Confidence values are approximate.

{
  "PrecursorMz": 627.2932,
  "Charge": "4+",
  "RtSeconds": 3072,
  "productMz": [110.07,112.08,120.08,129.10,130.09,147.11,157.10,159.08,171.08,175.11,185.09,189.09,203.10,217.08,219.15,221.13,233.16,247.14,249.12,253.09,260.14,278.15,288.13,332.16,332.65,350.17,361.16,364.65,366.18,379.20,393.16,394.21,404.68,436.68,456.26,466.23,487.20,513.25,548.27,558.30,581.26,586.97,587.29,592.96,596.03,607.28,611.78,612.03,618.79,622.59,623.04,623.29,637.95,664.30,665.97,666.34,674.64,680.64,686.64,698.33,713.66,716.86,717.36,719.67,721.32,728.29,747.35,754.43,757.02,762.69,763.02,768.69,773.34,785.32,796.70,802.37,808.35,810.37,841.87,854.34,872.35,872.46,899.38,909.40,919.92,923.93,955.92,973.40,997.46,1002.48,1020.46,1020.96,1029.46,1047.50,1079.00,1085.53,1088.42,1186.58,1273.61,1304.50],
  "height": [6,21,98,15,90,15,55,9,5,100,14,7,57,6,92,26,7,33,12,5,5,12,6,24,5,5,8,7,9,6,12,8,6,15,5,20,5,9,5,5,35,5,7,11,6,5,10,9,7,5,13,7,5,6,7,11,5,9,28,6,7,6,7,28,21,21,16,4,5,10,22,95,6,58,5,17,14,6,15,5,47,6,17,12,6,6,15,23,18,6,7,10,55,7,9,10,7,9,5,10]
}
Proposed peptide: TTFVFLDHLKDTDTSGM(+15.99)DSTMK (0.99)
Modified residues: oxidation on M17; Formula: C107H168N26O39S2; Precursor error: +1.3 ppm; Explained intensity: 79%; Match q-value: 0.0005; Organism: Caenorhabditis elegans; Neutral mass: 2505.144 Da
Assignments: {"H immonium": 110.07, "F immonium": 120.08, "y1-H2O": 129.10, "y1-NH3": 130.09, "y1": 147.11, "int TS-H2O": 171.08, "a2": 175.11, "b2-H2O": 185.09, "int TS": 189.09, "b2": 203.10, "int DT": 217.08, "int FV-CO": 219.15, "int TF-CO": 221.13, "int FV": 247.14, "int TF": 249.12, "int DH": 253.09, "y2-H2O": 260.14, "y2": 278.15, "b3-H2O": 332.16, "y6-CH4SO 2+": 332.65, "b3": 350.17, "y7-CH4SO 2+": 361.16, "y6 2+": 364.65, "int LDH": 366.18, "y3": 379.20, "y7 2+": 393.16, "int FVF": 394.21, "y8-CH4SO 2+": 404.68, "y8 2+": 436.68, "y4": 466.23, "y9 2+": 487.20, "int FLDH": 513.25, "y5": 581.26, "p-NH3 4+": 623.04, "p-NH3 4+ iso1": 623.29, "y6-CH4SO": 664.30, "y18 3+": 686.64, "y19 3+": 719.67, "y7-CH4SO": 721.32, "y6": 728.29, "y20 3+": 768.69, "y14 2+": 773.34, "y7": 785.32, "y21 3+": 802.37, "y8-CH4SO": 808.35, "y15 2+": 841.87, "y8-H2O": 854.34, "y8": 872.35, "y16 2+": 899.38, "y9-CH4SO": 909.40, "y17-CH4SO 2+": 923.93, "y17 2+": 955.92, "y9": 973.40, "y18-CH4SO 2+": 997.46, "y18-H2O 2+": 1020.46, "b18 2+": 1020.96, "y18 2+": 1029.46, "y19 2+": 1079.00, "y10": 1088.42, "y12": 1304.50}

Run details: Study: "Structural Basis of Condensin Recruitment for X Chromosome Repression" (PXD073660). The biological source of the sample is Caenorhabditis elegans. Conditions of this sample: treatment: BS3 cross-linking; dose: 0.5 mM BS3; extract: in-gel trypsin digest of cross-linked bands. Protease: trypsin. MS instrument: Orbitrap Ascend.